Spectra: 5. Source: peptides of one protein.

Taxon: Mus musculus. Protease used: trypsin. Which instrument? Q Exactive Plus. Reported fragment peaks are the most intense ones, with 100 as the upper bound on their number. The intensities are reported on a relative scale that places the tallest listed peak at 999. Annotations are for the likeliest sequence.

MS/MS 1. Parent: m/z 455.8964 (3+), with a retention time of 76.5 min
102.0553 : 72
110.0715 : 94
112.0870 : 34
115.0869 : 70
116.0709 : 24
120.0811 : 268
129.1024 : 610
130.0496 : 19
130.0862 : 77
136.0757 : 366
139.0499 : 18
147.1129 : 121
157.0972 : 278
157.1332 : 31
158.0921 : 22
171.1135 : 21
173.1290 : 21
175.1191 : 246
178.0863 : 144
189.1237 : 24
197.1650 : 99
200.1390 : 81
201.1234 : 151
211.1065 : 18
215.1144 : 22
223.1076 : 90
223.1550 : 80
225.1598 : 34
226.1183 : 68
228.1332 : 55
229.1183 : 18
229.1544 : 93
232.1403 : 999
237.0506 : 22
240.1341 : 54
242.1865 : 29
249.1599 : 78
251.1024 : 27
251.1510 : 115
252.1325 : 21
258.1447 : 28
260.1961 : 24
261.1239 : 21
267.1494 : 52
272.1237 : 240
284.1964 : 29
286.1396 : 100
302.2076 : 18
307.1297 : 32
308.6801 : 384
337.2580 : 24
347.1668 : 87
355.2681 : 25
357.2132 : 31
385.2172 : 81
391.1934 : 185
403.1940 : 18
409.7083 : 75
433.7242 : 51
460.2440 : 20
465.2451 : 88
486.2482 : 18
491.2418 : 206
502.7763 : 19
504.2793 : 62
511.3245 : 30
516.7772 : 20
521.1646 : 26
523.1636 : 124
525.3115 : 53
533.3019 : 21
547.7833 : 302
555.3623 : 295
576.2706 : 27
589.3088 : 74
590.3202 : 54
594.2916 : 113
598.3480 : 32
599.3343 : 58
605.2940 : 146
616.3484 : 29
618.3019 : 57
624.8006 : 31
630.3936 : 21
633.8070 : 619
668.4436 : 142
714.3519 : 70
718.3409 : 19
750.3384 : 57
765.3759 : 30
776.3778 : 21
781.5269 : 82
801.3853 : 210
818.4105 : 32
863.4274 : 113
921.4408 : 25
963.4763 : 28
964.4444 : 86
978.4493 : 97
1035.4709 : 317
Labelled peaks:
y2: 232.1403
y11++: 633.8070
a2: 129.1024
y5++: 308.6801
imm. Y: 136.0757
y9++: 547.7833
b2: 157.0972
y1: 175.1191
b3: 272.1237
y7-NH3: 801.3853
y8++: 491.2418
internal DL-CO: 201.1234
y10++: 605.2940
internal GDL: 286.1396
internal YS-CO: 223.1076
y3: 347.1668
y8-NH3: 964.4444
internal DLR: 385.2172
y7++: 409.7083
y6-NH3: 714.3519
imm. R-NH3: 112.0870
y7: 818.4105
y5-H2O: 598.3480
y11-H2O++: 624.8006
y5: 616.3484
internal YS: 251.1024
y2-NH3: 215.1144
y1-NH3: 158.0921
internal DL: 229.1183
Interpretation: VGDLYSDLRDGR
Reliability: high

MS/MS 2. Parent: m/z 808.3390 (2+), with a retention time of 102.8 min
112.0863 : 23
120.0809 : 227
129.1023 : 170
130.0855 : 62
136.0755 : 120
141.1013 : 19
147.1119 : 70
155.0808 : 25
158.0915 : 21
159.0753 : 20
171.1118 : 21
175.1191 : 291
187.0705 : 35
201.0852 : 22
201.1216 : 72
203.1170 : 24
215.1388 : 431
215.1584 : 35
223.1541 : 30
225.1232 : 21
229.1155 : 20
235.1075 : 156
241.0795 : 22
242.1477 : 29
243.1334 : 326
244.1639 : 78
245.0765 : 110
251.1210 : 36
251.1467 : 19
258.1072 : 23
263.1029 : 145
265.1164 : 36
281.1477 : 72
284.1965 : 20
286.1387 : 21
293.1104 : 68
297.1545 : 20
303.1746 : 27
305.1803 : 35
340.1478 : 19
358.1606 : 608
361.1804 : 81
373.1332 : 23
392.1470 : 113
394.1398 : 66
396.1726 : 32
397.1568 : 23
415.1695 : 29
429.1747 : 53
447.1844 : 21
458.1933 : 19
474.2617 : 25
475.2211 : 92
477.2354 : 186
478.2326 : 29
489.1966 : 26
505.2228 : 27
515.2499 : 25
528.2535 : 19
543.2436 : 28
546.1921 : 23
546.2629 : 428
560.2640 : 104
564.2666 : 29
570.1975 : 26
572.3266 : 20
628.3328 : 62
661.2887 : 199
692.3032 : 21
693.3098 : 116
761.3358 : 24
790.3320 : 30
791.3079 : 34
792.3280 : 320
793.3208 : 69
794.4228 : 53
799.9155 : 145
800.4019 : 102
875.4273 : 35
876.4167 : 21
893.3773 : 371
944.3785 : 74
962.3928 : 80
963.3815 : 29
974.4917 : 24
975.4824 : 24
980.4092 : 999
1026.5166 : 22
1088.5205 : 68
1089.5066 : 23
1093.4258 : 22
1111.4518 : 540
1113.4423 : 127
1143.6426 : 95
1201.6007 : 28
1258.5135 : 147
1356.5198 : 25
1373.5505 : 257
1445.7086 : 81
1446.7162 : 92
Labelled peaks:
y9: 980.4092
b3: 358.1606
y10: 1111.4518
a2: 215.1388
y5: 546.2629
y8: 893.3773
b2: 243.1334
y7: 792.3280
y1: 175.1191
y12: 1373.5505
imm. F: 120.0809
y6: 661.2887
a4: 477.2354
internal DF-CO: 235.1075
y11: 1258.5135
internal DF: 263.1029
internal EDF: 392.1470
internal ED: 245.0765
y4: 475.2211
y3: 361.1804
y9-H2O: 962.3928
internal DFM: 394.1398
internal DA: 187.0705
y9-NH3: 963.3815
b4: 505.2228
y12-NH3: 1356.5198
imm. R-NH3: 112.0863
y10-H2O: 1093.4258
y1-NH3: 158.0915
y8++: 447.1844
b2-H2O: 225.1232
internal DA-CO: 159.0753
y5-H2O: 528.2535
b3-H2O: 340.1478
y4-NH3: 458.1933
Interpretation: LEDFMSTMDANGER
Reliability: high

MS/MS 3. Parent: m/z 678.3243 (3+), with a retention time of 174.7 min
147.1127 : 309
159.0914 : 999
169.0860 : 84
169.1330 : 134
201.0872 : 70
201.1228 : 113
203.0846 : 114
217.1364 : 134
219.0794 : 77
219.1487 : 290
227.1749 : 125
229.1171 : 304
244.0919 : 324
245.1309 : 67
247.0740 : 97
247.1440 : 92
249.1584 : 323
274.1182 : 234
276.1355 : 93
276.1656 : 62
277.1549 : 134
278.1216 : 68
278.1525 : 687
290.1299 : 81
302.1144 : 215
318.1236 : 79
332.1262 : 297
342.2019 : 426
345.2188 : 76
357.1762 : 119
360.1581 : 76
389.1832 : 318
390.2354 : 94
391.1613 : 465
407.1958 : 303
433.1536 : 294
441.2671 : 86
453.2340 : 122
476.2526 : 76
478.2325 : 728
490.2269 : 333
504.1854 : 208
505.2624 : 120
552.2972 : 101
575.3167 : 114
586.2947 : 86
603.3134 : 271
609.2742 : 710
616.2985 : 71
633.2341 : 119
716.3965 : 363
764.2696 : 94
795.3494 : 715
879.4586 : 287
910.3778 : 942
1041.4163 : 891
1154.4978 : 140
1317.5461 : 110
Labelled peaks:
imm. W: 159.0914
y7: 910.3778
y8: 1041.4163
y4: 478.2325
y6: 795.3494
y5: 609.2742
y2: 278.1525
internal FQD: 391.1613
internal DLL: 342.2019
b6: 716.3965
b4: 490.2269
internal QD: 244.0919
internal LY-CO: 249.1584
y3-H2O: 389.1832
y1: 147.1127
internal DL: 229.1171
y3: 407.1958
internal MAE: 332.1262
internal MDW: 433.1536
a2: 219.1487
b7: 879.4586
b5: 603.3134
internal DW-CO: 274.1182
internal DW: 302.1144
y9: 1154.4978
internal LM-CO: 217.1364
internal LY: 277.1549
internal LL: 227.1749
internal DLLY: 505.2624
internal QDL: 357.1762
internal MA: 203.0846
a5: 575.3167
internal DL-CO: 201.1228
internal MD: 247.0740
internal LLY: 390.2354
internal FQ: 276.1355
b2: 247.1440
internal WM-CO: 290.1299
internal WM: 318.1236
internal MD-CO: 219.0794
internal LMD: 360.1581
internal AE: 201.0872
internal LM: 245.1309
Interpretation: VFQDLLYLMDWMAEMK
Reliability: high

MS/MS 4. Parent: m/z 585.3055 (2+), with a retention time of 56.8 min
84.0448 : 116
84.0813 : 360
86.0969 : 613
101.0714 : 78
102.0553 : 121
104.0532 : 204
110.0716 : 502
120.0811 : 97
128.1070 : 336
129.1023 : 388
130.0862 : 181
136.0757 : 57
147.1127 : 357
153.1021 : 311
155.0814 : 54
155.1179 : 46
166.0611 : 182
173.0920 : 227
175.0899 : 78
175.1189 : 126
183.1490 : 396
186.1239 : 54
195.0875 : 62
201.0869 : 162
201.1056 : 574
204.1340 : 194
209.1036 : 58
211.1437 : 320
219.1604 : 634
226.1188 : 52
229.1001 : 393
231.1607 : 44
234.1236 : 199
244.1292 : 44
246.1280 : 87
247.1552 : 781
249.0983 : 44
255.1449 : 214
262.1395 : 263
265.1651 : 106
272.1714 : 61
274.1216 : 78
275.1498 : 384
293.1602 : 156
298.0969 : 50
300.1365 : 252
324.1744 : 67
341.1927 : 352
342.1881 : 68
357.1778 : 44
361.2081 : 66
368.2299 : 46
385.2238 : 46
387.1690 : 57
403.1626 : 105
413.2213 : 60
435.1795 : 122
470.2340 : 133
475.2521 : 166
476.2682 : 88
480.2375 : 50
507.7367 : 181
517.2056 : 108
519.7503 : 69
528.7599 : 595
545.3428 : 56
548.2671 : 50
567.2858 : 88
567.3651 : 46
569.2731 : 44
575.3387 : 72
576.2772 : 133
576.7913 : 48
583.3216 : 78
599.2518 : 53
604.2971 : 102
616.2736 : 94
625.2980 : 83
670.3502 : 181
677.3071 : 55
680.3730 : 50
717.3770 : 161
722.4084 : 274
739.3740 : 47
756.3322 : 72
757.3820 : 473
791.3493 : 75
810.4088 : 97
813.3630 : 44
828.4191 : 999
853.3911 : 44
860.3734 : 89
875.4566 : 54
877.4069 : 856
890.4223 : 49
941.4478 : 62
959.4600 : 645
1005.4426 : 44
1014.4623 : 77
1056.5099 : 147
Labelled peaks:
y8: 828.4191
y9: 959.4600
imm. L/I: 86.0969
y10++: 528.7599
imm. H: 110.0716
y7: 757.3820
a2: 183.1490
y1-H2O: 129.1023
imm. K-NH3: 84.0813
y1: 147.1127
y3: 341.1927
b2: 211.1437
internal PMA: 300.1365
imm. M: 104.0532
y2: 204.1340
y6: 670.3502
y1-NH3: 130.0862
y10: 1056.5099
y4: 470.2340
imm. E: 102.0553
imm. E-H2O: 84.0448
y8-H2O: 810.4088
y5: 583.3216
y10-H2O++: 519.7503
b3: 342.1881
b3-H2O: 324.1744
y9-H2O: 941.4478
b4: 413.2213
internal PMAS: 387.1690
y2-H2O: 186.1239
y9++: 480.2375
p-NH3++: 576.7913
y7-H2O: 739.3740
a4: 385.2238
b6-H2O: 569.2731
Interpretation: LPMASSLEHGK
Reliability: high

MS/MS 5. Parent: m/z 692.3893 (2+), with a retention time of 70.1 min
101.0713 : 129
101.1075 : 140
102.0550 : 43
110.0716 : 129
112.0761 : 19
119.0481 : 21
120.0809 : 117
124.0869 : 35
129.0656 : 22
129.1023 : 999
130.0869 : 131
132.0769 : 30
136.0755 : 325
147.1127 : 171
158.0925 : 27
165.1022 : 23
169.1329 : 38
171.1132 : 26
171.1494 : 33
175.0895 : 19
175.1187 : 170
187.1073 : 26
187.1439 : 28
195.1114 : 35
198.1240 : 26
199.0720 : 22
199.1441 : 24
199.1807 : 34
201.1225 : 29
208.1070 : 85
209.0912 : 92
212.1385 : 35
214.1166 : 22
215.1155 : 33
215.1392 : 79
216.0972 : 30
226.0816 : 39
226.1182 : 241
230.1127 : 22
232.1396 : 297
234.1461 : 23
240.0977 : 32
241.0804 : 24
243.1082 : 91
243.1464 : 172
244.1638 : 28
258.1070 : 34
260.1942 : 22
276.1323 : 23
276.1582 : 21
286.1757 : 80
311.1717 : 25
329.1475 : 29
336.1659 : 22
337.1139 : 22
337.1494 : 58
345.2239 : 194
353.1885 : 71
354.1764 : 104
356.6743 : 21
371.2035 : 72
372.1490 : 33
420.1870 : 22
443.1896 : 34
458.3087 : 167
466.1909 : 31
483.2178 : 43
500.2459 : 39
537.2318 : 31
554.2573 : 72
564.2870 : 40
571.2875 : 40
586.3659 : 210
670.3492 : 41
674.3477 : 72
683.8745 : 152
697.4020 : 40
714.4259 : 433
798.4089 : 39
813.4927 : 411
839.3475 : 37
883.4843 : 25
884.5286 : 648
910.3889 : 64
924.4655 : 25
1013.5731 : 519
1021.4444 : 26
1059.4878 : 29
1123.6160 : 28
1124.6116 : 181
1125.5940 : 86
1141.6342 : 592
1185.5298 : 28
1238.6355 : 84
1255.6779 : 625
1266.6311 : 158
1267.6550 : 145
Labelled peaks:
y8: 884.5286
y11: 1255.6779
y10: 1141.6342
y9: 1013.5731
y6: 714.4259
y7: 813.4927
y2: 232.1396
b2-NH3: 226.1182
y5: 586.3659
y3: 345.2239
y10-NH3: 1124.6116
b2: 243.1464
y1: 175.1187
y4: 458.3087
p-NH3++: 683.8745
a1: 101.1075
imm. Q: 101.0713
b3-NH3: 354.1764
internal NQ: 243.1082
b3: 371.2035
b5-NH3: 554.2573
b4-NH3: 483.2178
imm. E: 102.0550
b6: 670.3492
b5: 571.2875
y6-NH3: 697.4020
b7: 798.4089
b4: 500.2459
internal NQEA: 443.1896
internal QE: 258.1070
internal NQE: 372.1490
y2-NH3: 215.1155
internal QE-H2O: 240.0977
internal QEA: 329.1475
y10-H2O: 1123.6160
y1-NH3: 158.0925
internal AV: 171.1132
internal QE-CO: 230.1127
Interpretation: KNQEAVQQLLGR
Reliability: high

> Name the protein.
Spectrin beta chain (Sptbn2, Q68FG2).